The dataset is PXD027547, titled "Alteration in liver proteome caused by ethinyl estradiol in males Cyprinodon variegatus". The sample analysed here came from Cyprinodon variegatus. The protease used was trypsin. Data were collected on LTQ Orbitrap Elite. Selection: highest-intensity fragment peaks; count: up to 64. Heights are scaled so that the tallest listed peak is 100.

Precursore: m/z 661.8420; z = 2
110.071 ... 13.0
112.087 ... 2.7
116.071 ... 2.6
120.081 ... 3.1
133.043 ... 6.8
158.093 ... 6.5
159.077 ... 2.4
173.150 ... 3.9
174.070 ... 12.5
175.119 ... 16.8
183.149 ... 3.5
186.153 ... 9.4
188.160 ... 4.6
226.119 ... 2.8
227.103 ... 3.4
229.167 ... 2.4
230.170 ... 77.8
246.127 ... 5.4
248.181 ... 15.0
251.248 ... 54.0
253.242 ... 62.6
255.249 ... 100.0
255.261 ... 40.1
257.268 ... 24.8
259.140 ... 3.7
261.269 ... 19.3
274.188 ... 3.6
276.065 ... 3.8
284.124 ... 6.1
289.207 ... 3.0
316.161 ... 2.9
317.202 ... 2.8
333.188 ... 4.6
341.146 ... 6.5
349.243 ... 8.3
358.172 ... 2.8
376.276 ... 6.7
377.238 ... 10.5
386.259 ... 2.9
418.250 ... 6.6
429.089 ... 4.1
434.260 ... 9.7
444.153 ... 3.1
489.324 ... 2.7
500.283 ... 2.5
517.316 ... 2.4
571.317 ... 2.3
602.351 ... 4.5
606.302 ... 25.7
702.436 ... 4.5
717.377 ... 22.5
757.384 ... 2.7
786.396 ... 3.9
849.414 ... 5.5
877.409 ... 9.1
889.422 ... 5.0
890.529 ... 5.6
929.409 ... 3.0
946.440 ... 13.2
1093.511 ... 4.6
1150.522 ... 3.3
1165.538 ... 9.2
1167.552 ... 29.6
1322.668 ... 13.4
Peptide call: [TMT6plex]-FGPADC[Carbamidomethyl]LGTR
Probability: 99%
Chemical formula: C54[13C]4H92N15[15N]O17S
Explained intensity: 33%
Cleavages seen: 7 of 9
Protein: long-chain-fatty-acid--CoA ligase (A0A3Q2DG37)
Species: Cyprinodon variegatus
Precursor neutral mass: 1321.669 Da
Order not shown by the fragments: P3-A4, G8-T9
What each peak is: [(112.087, "R-NH3 immonium"), (120.081, "F immonium"), (133.043, "C(cam) immonium"), (158.093, "y1-NH3+"), (175.119, "y1+"), (230.170, "whole tag"), (259.140, "y2-NH3+"), (316.161, "y3-NH3+"), (333.188, "y3+"), (349.243, "a1+"), (377.238, "b1+"), (434.260, "b2+"), (602.351, "b4+"), (606.302, "y5+"), (717.377, "b5+"), (849.414, "a6+"), (877.409, "b6+"), (889.422, "y8+"), (929.409, "y9-NH3+"), (946.440, "y9+"), (1322.668, "parent+")]